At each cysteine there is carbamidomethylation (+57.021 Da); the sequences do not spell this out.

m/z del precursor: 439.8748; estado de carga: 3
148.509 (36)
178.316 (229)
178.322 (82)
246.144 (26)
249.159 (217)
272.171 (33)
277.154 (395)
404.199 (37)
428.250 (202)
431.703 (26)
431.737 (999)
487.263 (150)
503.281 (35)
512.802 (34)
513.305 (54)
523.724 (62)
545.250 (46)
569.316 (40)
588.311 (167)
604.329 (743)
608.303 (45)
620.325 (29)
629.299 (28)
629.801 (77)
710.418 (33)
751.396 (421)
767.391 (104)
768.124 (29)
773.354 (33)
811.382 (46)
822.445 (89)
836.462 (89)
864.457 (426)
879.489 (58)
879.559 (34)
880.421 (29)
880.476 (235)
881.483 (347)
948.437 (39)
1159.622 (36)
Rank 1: DINWHQHDPR (high, 90%)
Modified residues: none; Theoretical neutral mass: 1316.6010 Da; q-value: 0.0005; Order not shown by the fragments: D1-I2, N3-W4, H5-Q6, P9-R10
Interpreted peaks: 272.171 (y2), 545.250 (y8^2+), 773.354 (z6), 523.724 (b8^2+), 246.144 (c2), 811.382 (c6), 948.437 (c7)

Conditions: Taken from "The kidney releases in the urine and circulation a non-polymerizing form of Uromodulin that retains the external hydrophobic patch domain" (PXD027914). Recorded for this sample: organism: Homo sapiens; method: Orbitrap Fusion Lumos, trypsin digest, EThcD. For digestion, trypsin was used. The experiment used EThcD for fragmentation.